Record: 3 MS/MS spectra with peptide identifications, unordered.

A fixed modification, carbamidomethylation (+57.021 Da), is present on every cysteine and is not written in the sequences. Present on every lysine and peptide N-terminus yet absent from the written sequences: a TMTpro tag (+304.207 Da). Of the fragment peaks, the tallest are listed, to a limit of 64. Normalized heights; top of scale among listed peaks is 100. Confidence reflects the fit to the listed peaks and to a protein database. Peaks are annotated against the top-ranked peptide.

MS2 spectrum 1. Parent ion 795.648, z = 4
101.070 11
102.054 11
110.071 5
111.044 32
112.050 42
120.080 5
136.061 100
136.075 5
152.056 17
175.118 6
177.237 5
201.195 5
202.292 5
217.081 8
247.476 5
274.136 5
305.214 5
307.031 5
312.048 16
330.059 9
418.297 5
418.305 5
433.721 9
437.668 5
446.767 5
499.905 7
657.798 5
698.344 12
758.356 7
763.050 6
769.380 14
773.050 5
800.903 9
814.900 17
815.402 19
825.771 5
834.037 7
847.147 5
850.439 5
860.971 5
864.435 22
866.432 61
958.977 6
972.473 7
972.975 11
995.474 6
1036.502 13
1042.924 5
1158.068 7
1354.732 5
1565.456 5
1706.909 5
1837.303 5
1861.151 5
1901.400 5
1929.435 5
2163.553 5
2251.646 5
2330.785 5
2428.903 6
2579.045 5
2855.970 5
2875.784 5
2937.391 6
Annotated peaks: 101.070 [imm(Q)] | 102.054 [imm(E)] | 136.075 [imm(Y)] | 175.118 [y1] | 305.214 [whole tag] | 418.297 [b1] | 433.721 [y8^2] | 698.344 [y6] | 758.356 [b11^2] | 769.380 [y7] | 814.900 [b12^2] | 815.402 [b12^2 M+1] | 864.435 [b13^2] | 866.432 [y8] | 972.473 [b15^2] | 972.975 [b15^2 M+1] | 995.474 [y9] | 1036.502 [b16^2]
Assignment: LGPGGLDDRY(ph)SLVSEQLEPAATSTYR (90%)
Monoisotopic mass: 3178.5508 Da; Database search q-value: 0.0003; Protein match: Plakophilin-3 (PKP3, Q9Y446); Residues: 186-211; Species: Homo sapiens

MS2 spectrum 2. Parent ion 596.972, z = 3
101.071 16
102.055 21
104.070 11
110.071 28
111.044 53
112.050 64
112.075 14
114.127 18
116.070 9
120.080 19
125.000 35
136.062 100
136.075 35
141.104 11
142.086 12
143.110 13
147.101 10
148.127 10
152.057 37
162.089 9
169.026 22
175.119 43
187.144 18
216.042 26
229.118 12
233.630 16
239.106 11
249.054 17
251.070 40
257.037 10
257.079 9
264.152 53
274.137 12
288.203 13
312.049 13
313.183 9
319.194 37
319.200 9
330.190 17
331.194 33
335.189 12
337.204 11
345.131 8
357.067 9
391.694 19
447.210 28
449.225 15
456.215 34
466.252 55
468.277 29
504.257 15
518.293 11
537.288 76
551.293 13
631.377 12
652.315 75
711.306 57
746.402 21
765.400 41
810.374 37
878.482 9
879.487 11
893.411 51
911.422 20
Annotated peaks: 110.071 [imm(H)] | 136.075 [imm(Y)] | 175.119 [y1] | 216.042 [imm(Y(ph))] | 233.630 [y4^2] | 449.225 [y4-NH3] | 466.252 [y4] | 468.277 [b1] | 537.288 [y5] | 652.315 [y6] | 711.306 [b2] | 765.400 [y7] | 810.374 [b3] | 878.482 [y8] | 893.411 [b4-H2O] | 911.422 [b4]
Assignment: YY(ph)VTIIDAPGHR (98%)
Monoisotopic mass: 1787.8932 Da; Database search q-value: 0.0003

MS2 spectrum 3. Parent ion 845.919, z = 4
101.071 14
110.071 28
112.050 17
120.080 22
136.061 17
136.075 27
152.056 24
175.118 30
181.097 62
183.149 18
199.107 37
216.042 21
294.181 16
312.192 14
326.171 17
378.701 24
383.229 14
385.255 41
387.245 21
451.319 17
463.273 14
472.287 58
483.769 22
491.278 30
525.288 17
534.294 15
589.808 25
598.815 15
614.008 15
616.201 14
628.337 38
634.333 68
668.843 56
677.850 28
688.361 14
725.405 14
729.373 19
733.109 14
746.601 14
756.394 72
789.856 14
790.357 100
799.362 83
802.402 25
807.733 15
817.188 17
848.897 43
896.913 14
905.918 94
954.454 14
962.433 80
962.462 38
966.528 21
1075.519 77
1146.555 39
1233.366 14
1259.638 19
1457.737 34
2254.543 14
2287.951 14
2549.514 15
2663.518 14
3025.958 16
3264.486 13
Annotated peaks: 101.071 [imm(Q)] | 110.071 [imm(H)] | 136.075 [imm(Y)] | 175.118 [y1] | 181.097 [int PT-H2O] | 199.107 [int PT] | 216.042 [imm(Y(ph))] | 294.181 [int PLT-H2O] | 312.192 [int PLT] | 378.701 [b4^2] | 383.229 [int PTIA] | 385.255 [y3] | 472.287 [y4] | 483.769 [b6^2] | 491.278 [b2] | 525.288 [b7-H2O^2] | 534.294 [b7^2] | 589.808 [b8-H2O^2] | 598.815 [b8^2] | 628.337 [b3] | 634.333 [b9^2] | 668.843 [b10-H2O^2] | 677.850 [b10^2] | 688.361 [y6] | 729.373 [y13^2] | 756.394 [b4] | 790.357 [b11-H2O^2] | 799.362 [b11^2] | 802.402 [y7] | 848.897 [b12^2] | 896.913 [b13-H2O^2] | 905.918 [b13^2] | 962.433 [y8] | 962.462 [b14^2] | 966.528 [b6] | 1075.519 [y9] | 1146.555 [y10] | 1259.638 [y11] | 1457.737 [y13]
Assignment: ADHQPLTEASY(ph)VNLPTIALCNTDSPLR (99%)
Monoisotopic mass: 3379.6444 Da; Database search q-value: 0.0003

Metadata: The sample comes from Homo sapiens. Enzyme used for proteolysis: trypsin. Instrument = Orbitrap Exploris 480; fragmentation = HCD.